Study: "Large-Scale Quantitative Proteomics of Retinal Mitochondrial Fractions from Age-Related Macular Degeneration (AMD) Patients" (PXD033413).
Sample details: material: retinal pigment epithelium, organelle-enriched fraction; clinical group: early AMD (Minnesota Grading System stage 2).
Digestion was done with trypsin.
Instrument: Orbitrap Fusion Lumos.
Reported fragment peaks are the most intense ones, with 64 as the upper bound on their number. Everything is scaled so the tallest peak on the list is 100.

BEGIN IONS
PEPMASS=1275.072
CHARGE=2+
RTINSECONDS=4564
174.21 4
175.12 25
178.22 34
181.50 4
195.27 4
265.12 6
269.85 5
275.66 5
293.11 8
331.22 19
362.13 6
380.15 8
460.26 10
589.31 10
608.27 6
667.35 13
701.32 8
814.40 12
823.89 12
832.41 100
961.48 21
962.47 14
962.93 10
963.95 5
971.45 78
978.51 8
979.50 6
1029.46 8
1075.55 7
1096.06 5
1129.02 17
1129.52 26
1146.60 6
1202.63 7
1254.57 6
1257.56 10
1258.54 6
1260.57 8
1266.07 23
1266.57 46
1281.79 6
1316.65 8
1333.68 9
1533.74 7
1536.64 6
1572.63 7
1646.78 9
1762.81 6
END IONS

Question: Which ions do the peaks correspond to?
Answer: 832.41 y13++ | 971.45 y15++ | 1266.57 p-NH3++ | 1129.52 y18++ isotope | 175.12 y1 | 1266.07 p-H2O++ | 961.48 y7-NH3 | 331.22 y2 | 1129.02 y18++ | 667.35 y10++ | 814.40 y6-NH3 | 823.89 y13-NH3++ | 460.26 y3 | 589.31 y4 | 962.93 y15-NH3++ | 1333.68 y10 | 1646.78 y13-NH3 | 380.15 b3 | 1316.65 y10-NH3 | 978.51 y7 | 701.32 y5-NH3 | 293.11 b2 | 1202.63 y9-NH3 | 608.27 b5 | 265.12 a2 | 362.13 b3-H2O

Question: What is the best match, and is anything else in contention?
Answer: YESLDYDNSENQLFLEEERR
Certainty: confident